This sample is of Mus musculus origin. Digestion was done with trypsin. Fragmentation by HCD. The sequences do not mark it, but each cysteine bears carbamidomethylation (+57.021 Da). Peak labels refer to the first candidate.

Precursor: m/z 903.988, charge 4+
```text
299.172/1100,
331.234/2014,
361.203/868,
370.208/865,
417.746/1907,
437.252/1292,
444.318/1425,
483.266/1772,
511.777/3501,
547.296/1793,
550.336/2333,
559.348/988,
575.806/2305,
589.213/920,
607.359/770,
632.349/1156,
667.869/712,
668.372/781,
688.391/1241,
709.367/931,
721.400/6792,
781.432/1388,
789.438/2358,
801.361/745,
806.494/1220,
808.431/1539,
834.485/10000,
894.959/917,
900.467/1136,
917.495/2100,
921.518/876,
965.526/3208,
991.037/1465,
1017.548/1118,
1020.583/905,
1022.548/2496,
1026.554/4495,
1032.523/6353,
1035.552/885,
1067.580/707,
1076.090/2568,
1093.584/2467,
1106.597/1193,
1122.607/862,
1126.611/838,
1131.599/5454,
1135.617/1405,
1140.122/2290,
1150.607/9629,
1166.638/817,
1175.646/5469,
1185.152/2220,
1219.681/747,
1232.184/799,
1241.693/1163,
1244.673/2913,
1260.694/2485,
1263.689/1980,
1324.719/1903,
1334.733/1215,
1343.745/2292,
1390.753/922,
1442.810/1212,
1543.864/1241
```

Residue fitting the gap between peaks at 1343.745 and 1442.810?
With a residue mass of 99.068, valine (V) matches the gap of 99.065.

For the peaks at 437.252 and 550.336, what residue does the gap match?
Peak-to-peak difference 113.084; matches leucine or isoleucine (L/I), residue mass 113.084.

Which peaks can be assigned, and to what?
[(331.23, "y3 +LAK"), (444.32, "y4 +I"), (559.35, "y5 +D"), (688.39, "y6 +E"), (789.44, "y7 +T"), (917.50, "y8 +Q"), (1032.52, "y9 +D"), (1131.60, "y10 +V"), (1244.67, "y11 +L"), (1343.75, "y12 +V"), (1442.81, "y13 +V"), (1543.86, "y14 +T"), (991.04, "y19^2"), (1026.55, "y20^2 +A"), (1076.09, "y21^2 +V"), (1140.12, "y22^2 +Q"), (1175.65, "y23^2 +A"), (1232.18, "y24^2 +I"), (1260.69, "y25^2 +G"), (1324.72, "y27^2 +GA"), (437.25, "b4"), (550.34, "b5 +I"), (607.36, "b6 +G"), (721.40, "b8 +GG"), (361.20, "b8^2"), (834.49, "b9 +L"), (417.75, "b9^2"), (965.53, "b10 +M"), (483.27, "b10^2"), (1022.55, "b11 +G"), (511.78, "b11^2"), (1093.58, "b12 +A"), (547.30, "b12^2"), (1150.61, "b13 +G"), (575.81, "b13^2"), (1263.69, "b14 +I"), (632.35, "b14^2"), (1334.73, "b15 +A"), (667.87, "b15^2"), (781.43, "b17^2 +QV"), (1035.55, "b23^2"), (1135.62, "b25^2 +TV"), (1185.15, "b26^2 +V"), (1241.69, "b27^2 +L"), (900.47, "y8-NH3"), (1017.55, "y20-H2O^2"), (1067.58, "y21-NH3^2"), (1166.64, "y23-H2O^2"), (808.43, "b18-NH3^2"), (1126.61, "b25-H2O^2"), (806.49, "a9"), (1122.61, "a13"), (299.17, "internal-AQV"), (370.21, "internal-GIAQ"), (668.37, "b15^2+i")]

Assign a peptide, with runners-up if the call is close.
HVTVIGGGLMGAGIAQVAAATGHTVVLVDQTEDILAK (confident)

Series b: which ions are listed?
b4, b5, b6, b8, b9, b10, b11, b12, b13, b14, b15, b17, b23, b25, b26 and b27.

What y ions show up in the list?
y3, y4, y5, y6, y7, y8, y9, y10, y11, y12, y13, y14, y19, y20, y21, y22, y23, y24, y25 and y27.

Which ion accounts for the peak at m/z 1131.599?
At m/z 1131.599 the ion is y10, which denotes the last 10 residues (VDQTEDILAK), charge 1+.